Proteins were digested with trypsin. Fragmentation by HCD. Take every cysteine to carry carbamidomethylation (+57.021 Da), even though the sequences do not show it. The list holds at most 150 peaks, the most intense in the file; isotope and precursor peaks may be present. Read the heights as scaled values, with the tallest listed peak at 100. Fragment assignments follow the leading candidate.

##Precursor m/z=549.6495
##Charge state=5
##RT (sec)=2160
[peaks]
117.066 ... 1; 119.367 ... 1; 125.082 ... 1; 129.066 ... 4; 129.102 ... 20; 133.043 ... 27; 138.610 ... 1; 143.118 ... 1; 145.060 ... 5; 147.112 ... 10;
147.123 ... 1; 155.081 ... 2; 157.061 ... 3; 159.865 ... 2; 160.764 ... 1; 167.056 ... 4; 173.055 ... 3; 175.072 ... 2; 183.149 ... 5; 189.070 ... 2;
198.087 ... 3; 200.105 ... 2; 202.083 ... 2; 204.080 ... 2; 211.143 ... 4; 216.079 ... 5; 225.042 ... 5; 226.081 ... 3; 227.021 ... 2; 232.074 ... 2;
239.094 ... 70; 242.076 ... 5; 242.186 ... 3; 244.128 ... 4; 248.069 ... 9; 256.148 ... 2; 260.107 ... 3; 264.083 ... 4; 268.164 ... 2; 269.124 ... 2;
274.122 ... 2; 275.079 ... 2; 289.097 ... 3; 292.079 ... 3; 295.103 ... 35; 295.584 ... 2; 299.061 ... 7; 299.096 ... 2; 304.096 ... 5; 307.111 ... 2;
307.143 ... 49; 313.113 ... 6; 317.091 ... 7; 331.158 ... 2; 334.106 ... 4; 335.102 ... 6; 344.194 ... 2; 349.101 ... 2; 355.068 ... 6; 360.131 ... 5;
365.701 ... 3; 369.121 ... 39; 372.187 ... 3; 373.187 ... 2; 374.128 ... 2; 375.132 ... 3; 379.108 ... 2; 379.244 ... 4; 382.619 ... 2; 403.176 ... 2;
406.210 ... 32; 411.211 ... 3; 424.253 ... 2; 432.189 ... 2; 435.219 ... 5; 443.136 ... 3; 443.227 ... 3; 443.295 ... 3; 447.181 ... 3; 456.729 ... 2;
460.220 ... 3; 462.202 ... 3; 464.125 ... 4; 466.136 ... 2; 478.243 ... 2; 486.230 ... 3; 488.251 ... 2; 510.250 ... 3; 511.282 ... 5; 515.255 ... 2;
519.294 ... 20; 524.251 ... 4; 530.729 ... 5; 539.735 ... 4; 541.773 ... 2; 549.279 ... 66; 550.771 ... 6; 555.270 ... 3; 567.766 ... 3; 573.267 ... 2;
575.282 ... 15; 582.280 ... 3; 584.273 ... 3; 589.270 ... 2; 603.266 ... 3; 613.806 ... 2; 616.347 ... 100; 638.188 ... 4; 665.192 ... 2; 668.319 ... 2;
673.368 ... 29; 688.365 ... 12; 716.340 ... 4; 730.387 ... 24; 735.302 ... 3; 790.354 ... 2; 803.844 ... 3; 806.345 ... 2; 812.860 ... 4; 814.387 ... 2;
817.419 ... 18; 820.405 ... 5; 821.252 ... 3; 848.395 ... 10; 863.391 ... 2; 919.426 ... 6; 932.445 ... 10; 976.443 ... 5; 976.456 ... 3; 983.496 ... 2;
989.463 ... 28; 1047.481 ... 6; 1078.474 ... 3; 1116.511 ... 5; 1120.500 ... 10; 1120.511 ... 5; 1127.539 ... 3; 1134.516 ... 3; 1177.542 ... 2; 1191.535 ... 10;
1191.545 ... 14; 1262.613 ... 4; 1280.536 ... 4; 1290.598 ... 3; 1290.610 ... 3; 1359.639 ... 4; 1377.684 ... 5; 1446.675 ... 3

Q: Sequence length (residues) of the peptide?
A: Residue count: 27.

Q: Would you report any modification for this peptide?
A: Yes. To report: oxidation on M5.

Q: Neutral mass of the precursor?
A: (m/z − 1.00728) × 5 = 2743.211 Da.

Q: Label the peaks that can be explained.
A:
m/z 147.112: y1
m/z 307.143: y2
m/z 406.210: y3
m/z 519.294: y4
m/z 616.347: y5
m/z 673.368: y6
m/z 730.387: y7
m/z 365.701: y7^2
m/z 817.419: y8
m/z 932.445: y9
m/z 989.463: y10
m/z 1120.511: y11
m/z 1280.536: y12
m/z 242.186: b2
m/z 575.282: b5
m/z 688.365: b6
m/z 848.395: b7
m/z 919.426: b8
m/z 460.220: b8^2
m/z 976.456: b9
m/z 1047.481: b10
m/z 524.251: b10^2
m/z 1134.516: b11
m/z 567.766: b11^2
m/z 1191.545: b12
m/z 1290.610: b13
m/z 812.860: b16^2
m/z 129.102: y1-H2O
m/z 486.230: y10-H2O^2
m/z 511.282: b5-CH4SO
m/z 983.496: b10-CH4SO
m/z 1116.511: b11-H2O
m/z 1127.539: b12-CH4SO
m/z 1359.639: b14-H2O
m/z 1446.675: b15-H2O
m/z 803.844: b16-H2O^2
m/z 820.405: a7
m/z 1262.613: a13
m/z 117.066: internal SG-CO
m/z 129.066: internal AG
m/z 145.060: internal SG
m/z 155.081: internal GP
m/z 157.061: internal SS-H2O
m/z 173.055: internal GD
m/z 175.072: internal SS
m/z 183.149: internal PL-CO
m/z 189.070: internal MG
m/z 202.083: internal SGG
m/z 204.080: internal CA-CO
m/z 211.143: internal PL
m/z 232.074: internal CA
m/z 244.128: internal KD
m/z 248.069: internal SC
m/z 260.107: internal VC
m/z 264.083: internal CM-CO
m/z 268.164: internal GPL
m/z 274.122: internal IC
m/z 289.097: internal CAG
m/z 292.079: internal CM
m/z 304.096: internal MGD
m/z 317.091: internal SSC-H2O
m/z 331.158: internal SGVS
m/z 334.106: internal DAM(ox)
m/z 335.102: internal SSC
m/z 349.101: internal CMG
m/z 360.131: internal CAGA
m/z 373.187: internal LVC
m/z 379.108: internal SCM
m/z 462.202: internal KDAM(ox)
m/z 464.125: internal CMGD
m/z 133.043: imm. C(cam)

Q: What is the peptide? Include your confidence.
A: IKDAM(ox)ICAGASGVSSCMGDSGGPLVCK
How sure: confident

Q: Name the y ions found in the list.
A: y1, y2, y3, y4, y5, y6, y7, y8, y9, y10, y11 and y12.